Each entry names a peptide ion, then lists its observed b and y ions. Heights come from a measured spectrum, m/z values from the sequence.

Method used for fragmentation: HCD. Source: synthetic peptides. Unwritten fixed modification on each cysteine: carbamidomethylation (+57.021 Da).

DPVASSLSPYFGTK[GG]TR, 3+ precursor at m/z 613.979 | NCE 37
175.119; I=120 (y1)
213.087; I=210 (b2)
276.167; I=90 (y2)
310.180; I=20 (y4++)
312.155; I=280 (b3)
383.193; I=240 (b4)
412.225; I=30 (y6++)
470.225; I=100 (b5)
493.756; I=10 (y7++)
518.305; I=120 (y3)
542.283; I=80 (y8++)
557.257; I=50 (b6)
585.799; I=10 (y9++)
619.352; I=170 (y4)
642.341; I=30 (y10++)
670.341; I=60 (b7)
676.374; I=999 (y5)
757.373; I=120 (b8)
823.442; I=909 (y6)
986.505; I=330 (y7)
1017.489; I=10 (b10)
1083.558; I=509 (y8)
1170.590; I=150 (y9)
1283.674; I=10 (y10)

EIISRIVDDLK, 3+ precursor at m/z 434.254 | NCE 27
147.113; I=100 (y1)
243.134; I=20 (b2)
260.197; I=370 (y2)
375.224; I=60 (y3)
429.756; I=60 (y7++)
473.272; I=999 (y8++)
490.251; I=100 (y4)
529.814; I=799 (y9++)
586.356; I=30 (y10++)
589.319; I=70 (y5)
702.403; I=20 (y6)

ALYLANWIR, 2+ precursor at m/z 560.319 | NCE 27
175.119; I=80 (y1)
185.128; I=310 (b2)
288.203; I=60 (y2)
348.192; I=390 (b3)
386.727; I=20 (y6++)
461.276; I=50 (b4)
468.259; I=200 (y7++)
474.282; I=70 (y3)
524.801; I=20 (y8++)
532.313; I=20 (b5)
588.325; I=280 (y4)
659.362; I=999 (y5)
772.446; I=659 (y6)
935.510; I=769 (y7)

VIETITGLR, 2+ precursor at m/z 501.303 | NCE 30
175.119; I=30 (y1)
213.160; I=280 (b2)
342.202; I=50 (b3)
345.224; I=80 (y3)
443.250; I=20 (b4)
446.272; I=190 (y4)
559.356; I=100 (y5)
660.404; I=320 (y6)
789.446; I=999 (y7)
902.531; I=80 (y8)

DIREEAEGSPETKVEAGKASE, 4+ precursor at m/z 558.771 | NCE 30
148.060; I=110 (y1)
229.118; I=30 (b2)
235.092; I=60 (y2)
306.130; I=20 (y3)
322.156; I=40 (b5++)
357.674; I=50 (b6++)
385.219; I=20 (b3)
415.882; I=789 (y12+++)
422.196; I=60 (b7++)
434.225; I=20 (y4)
444.893; I=40 (y13+++)
450.707; I=60 (b8++)
459.748; I=20 (y9++)
491.246; I=70 (y5)
494.223; I=80 (b9++)
510.272; I=100 (y10++)
514.262; I=50 (b4)
562.283; I=100 (y6)
574.793; I=90 (y11++)
623.320; I=999 (y12++)
643.305; I=220 (b5)
666.836; I=80 (y13++)
668.655; I=60 (y19+++)
691.326; I=100 (y7)
695.346; I=290 (y14++)
714.342; I=320 (b6)
759.868; I=60 (y15++)
771.376; I=20 (b14++)
790.394; I=70 (y8)
795.386; I=20 (y16++)
843.384; I=130 (b7)
900.406; I=180 (b8)
918.489; I=20 (y9)
987.438; I=110 (b9)
1019.537; I=40 (y10)